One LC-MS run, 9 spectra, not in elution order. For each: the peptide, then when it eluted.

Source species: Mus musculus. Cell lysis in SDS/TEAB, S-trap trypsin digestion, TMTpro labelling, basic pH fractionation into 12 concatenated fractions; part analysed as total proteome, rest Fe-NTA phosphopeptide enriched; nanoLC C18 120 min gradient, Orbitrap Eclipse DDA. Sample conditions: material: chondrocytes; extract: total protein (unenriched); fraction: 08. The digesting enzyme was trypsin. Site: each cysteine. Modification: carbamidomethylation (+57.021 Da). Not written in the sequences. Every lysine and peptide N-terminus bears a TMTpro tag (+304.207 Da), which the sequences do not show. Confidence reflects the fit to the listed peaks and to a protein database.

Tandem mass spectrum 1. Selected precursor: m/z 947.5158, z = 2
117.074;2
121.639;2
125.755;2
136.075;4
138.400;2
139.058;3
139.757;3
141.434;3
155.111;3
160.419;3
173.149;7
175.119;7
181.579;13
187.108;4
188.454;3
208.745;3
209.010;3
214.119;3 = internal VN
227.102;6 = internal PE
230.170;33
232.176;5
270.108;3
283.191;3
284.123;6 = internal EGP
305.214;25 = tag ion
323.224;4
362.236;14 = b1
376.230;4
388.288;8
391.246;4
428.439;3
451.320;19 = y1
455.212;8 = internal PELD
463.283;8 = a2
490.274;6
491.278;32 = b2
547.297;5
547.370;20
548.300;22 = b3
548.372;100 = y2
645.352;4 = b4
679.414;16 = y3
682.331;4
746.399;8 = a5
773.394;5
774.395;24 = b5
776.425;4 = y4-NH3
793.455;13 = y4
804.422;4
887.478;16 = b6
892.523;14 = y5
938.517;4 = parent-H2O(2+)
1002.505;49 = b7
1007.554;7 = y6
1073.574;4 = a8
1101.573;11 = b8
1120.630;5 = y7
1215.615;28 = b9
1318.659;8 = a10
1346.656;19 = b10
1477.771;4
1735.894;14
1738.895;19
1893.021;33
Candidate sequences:
1. GEGPELDVNMPK (prob. 99%)
Elution time: 80.4 minutes

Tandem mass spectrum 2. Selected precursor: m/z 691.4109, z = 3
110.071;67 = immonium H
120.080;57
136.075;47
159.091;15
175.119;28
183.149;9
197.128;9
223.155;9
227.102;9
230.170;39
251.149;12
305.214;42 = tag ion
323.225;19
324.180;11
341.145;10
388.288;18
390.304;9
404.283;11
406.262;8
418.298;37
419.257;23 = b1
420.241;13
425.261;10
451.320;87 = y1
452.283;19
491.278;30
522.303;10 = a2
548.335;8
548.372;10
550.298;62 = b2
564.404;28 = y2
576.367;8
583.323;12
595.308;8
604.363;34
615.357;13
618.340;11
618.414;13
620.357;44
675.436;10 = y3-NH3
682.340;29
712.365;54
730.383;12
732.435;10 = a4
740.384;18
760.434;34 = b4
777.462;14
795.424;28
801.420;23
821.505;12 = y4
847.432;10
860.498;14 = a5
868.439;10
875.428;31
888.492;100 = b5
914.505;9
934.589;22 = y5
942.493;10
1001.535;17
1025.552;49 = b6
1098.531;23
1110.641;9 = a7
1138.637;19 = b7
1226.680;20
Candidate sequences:
1. NMPLQHLLEQIK (prob. 99%)
Elution time: 108.8 minutes

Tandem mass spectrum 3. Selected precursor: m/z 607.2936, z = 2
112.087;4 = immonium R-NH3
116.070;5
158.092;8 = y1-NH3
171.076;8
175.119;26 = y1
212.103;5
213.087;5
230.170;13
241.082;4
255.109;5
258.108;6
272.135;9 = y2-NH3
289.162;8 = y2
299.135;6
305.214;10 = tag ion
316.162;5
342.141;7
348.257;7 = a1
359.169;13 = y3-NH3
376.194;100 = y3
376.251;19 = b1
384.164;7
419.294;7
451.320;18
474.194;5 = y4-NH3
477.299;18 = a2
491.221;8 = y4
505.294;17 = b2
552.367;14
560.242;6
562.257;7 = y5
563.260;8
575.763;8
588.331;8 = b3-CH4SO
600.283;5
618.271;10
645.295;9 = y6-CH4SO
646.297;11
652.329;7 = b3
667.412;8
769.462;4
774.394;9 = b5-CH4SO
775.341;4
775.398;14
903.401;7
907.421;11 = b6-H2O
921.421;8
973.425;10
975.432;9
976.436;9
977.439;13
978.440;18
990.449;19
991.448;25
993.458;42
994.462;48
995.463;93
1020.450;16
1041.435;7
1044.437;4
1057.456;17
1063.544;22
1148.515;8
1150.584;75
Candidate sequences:
1. AEM(ox)ADSNR (prob. 99%)
Elution time: 17.2 minutes

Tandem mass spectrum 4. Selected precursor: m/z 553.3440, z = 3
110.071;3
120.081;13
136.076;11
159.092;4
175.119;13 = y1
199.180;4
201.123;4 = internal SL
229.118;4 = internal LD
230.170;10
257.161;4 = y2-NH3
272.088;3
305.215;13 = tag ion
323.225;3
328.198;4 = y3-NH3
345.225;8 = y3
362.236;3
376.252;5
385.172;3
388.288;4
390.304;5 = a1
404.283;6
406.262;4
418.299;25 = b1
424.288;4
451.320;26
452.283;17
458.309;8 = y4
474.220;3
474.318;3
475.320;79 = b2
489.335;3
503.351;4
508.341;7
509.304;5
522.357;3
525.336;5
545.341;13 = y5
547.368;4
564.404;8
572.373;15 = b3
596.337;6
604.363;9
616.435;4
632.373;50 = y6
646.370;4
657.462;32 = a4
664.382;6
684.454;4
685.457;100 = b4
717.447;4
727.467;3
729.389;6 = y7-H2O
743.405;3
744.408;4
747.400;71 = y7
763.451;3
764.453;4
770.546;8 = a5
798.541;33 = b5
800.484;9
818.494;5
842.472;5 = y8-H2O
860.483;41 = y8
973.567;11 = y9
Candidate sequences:
1. LGPLLLDSSLAVR (prob. 99%)
Apparently also in the isolation window: ALDLTLYLK (3+), giving 451.320 = y1 | 489.335 = b2 | 564.404 = y2 | 604.363 = b3 | 717.447 = b4 | 727.467 = y3 | 818.494 = b5
Elution time: 115.6 minutes

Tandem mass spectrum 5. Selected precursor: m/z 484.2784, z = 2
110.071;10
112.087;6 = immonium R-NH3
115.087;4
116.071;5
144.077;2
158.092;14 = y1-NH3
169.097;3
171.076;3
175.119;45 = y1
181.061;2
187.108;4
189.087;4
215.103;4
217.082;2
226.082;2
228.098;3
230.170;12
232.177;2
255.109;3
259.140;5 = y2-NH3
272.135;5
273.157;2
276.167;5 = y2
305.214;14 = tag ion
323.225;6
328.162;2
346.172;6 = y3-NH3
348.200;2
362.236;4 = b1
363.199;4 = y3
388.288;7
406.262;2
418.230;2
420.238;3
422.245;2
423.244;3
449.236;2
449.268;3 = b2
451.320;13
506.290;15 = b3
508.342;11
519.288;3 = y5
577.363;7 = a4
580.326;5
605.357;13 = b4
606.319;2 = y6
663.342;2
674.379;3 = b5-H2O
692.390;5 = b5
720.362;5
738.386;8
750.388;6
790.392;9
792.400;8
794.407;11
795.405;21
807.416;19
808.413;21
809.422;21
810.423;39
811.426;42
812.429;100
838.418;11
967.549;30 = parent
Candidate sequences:
1. GSGVSTR (prob. 99%)
Elution time: 19.8 minutes

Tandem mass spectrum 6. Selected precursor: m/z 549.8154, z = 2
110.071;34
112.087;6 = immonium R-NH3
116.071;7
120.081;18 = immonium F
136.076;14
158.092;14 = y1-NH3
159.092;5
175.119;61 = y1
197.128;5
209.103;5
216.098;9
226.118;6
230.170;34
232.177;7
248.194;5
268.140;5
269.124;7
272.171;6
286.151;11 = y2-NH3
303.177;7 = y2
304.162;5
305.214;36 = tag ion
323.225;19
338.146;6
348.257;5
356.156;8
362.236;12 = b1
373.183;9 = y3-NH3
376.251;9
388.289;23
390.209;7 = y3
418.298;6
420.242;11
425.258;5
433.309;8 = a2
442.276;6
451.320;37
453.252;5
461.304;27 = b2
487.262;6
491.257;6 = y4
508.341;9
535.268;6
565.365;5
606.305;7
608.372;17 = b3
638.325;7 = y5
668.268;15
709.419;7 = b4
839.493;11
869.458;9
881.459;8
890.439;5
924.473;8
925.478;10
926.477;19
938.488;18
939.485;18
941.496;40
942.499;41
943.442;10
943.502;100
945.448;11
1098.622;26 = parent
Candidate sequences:
1. GVFTSQR (prob. 99%)
Elution time: 47.2 minutes

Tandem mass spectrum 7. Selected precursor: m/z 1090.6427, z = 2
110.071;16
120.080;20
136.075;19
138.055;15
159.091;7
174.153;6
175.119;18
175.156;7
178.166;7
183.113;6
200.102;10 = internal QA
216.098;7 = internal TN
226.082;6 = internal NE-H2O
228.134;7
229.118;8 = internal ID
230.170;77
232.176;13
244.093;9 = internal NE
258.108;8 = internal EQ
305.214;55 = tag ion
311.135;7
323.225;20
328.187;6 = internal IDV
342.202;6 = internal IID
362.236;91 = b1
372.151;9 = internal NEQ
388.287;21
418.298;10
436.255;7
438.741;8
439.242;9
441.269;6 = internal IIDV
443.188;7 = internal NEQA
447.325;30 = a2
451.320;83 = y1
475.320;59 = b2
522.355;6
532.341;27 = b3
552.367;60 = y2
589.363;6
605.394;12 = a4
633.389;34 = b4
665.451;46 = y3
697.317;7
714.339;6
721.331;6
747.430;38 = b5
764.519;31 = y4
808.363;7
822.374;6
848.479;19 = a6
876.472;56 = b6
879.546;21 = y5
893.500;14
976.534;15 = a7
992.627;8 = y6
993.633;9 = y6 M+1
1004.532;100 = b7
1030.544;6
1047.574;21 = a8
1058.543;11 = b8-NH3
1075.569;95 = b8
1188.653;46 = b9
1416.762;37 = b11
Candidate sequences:
1. GIGTNEQAIIDVLTK (prob. 99%)
Elution time: 114.7 minutes

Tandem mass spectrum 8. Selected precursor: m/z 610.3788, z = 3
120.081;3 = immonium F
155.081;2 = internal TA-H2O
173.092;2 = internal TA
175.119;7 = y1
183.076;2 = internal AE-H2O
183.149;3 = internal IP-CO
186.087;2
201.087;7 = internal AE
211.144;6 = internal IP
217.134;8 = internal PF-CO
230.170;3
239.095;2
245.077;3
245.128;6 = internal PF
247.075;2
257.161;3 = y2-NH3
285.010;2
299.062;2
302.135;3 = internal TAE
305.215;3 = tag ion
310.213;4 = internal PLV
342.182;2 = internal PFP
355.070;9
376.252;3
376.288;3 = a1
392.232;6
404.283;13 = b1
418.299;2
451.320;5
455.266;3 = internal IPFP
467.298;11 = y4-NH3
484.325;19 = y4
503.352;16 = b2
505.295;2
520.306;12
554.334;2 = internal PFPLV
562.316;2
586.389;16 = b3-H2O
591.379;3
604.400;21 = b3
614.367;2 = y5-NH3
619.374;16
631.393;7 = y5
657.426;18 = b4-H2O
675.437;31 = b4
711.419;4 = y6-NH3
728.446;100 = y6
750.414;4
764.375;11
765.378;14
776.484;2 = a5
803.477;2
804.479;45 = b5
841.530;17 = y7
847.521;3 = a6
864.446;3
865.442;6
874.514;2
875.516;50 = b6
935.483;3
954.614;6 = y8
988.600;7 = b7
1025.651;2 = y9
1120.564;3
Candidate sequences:
1. VVTAEAIIPFPLVR (prob. 99%)
Elution time: 122.3 minutes

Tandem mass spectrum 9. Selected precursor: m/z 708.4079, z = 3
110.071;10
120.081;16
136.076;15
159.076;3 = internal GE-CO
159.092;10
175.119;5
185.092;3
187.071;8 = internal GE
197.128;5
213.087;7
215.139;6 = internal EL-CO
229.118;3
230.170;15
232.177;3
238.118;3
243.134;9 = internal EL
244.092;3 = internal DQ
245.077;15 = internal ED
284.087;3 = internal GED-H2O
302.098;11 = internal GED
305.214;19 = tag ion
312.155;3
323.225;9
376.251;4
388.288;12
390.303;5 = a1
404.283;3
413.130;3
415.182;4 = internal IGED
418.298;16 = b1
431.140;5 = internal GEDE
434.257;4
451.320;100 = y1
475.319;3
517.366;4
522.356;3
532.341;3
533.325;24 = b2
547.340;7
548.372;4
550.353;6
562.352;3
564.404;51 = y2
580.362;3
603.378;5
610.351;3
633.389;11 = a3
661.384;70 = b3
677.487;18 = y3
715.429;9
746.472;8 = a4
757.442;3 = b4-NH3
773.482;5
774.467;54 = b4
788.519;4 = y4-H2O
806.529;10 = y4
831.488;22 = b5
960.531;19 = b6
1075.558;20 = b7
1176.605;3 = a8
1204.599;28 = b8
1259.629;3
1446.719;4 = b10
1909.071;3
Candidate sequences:
1. LDQIGEDELELLK (prob. 99%)
Elution time: 114.8 minutes